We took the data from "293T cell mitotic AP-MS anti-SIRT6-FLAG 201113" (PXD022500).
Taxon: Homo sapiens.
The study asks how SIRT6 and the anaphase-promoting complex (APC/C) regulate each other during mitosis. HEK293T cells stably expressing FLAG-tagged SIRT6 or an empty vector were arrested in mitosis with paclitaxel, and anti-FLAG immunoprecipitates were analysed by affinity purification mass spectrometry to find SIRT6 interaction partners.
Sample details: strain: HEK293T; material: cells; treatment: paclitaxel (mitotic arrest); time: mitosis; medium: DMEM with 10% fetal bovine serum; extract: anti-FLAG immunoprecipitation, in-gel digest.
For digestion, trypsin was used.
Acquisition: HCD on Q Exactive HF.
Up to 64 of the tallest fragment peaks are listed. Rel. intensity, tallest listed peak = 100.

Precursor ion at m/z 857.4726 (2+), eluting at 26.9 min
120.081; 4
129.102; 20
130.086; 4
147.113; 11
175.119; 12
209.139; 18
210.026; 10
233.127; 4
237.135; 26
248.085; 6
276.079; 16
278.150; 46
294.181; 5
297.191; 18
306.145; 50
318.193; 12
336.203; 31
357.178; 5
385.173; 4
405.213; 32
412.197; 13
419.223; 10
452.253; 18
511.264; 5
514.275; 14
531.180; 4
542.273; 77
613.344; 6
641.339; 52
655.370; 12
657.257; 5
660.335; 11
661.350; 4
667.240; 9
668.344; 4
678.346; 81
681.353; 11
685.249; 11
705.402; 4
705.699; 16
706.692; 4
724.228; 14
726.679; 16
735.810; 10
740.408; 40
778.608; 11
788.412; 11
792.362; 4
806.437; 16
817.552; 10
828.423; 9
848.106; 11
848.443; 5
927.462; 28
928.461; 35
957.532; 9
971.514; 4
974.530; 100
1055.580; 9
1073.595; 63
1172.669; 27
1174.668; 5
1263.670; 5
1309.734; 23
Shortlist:
- (cam)-TFVHVVPAKPEGTFK (0.70)
Observed mass: 1712.931 Da
What each peak is:
974.530	y(9)
678.346	y(6)
542.273	b(4)
1073.595	y(10)
641.339	b(5)
306.145	b(2)
278.150	a(2)
740.408	b(6)
405.213	b(3)
336.203	int VHV
1172.669	y(11)
237.135	int VH
1309.734	y(12)
129.102	y(1)-H2O
452.253	y(4)
209.139	int VH-CO
297.191	int PAK
806.437	y(7)
514.275	a(4)
655.370	y(12)²⁺
660.335	y(6)-H2O
147.113	y(1)
1055.580	y(10)-H2O
613.344	a(5)
294.181	y(2)
120.081	immonium F
385.173	int PEGT
130.086	y(1)-NH3